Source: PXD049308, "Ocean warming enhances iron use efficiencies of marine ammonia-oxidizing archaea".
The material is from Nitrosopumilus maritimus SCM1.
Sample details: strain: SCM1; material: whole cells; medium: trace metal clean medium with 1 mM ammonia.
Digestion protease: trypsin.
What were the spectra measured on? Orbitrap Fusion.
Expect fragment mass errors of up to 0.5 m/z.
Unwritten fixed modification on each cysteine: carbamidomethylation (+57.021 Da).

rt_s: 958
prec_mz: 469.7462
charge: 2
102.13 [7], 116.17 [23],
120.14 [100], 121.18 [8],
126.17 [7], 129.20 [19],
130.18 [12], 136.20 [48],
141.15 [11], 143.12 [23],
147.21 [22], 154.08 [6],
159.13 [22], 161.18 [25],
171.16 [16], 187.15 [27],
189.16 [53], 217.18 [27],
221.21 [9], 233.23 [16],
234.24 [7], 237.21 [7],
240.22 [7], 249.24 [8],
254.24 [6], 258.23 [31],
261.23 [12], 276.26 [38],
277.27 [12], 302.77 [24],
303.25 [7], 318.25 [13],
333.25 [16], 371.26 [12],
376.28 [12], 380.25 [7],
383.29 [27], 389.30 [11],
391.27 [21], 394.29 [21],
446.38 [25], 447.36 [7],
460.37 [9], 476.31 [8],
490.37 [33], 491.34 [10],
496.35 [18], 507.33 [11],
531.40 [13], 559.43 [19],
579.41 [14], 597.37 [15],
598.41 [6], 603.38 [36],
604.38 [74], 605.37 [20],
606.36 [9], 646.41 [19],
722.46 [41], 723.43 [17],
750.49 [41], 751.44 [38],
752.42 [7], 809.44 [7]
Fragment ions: y1 147.21, y2 276.26, y3 333.25, y4 446.38, y5 559.43, y6 722.46, b2 217.18, b3 380.25, y1-H2O 129.20, y2-H2O 258.23, a2 189.16, Imm-Y 136.20, y4 M+1 447.36, y6 M+1 723.43
Call: SEYLLGEK
Estimated probability: 95%
Modified residues: none; Molecular formula: C42H67N9O15; Theoretical neutral mass: 937.4757 Da; Error: +2.3 ppm; Matched intensity: 29%; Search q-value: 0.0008; Organism: Nitrosopumilus maritimus; Precursor neutral mass: 937.478 Da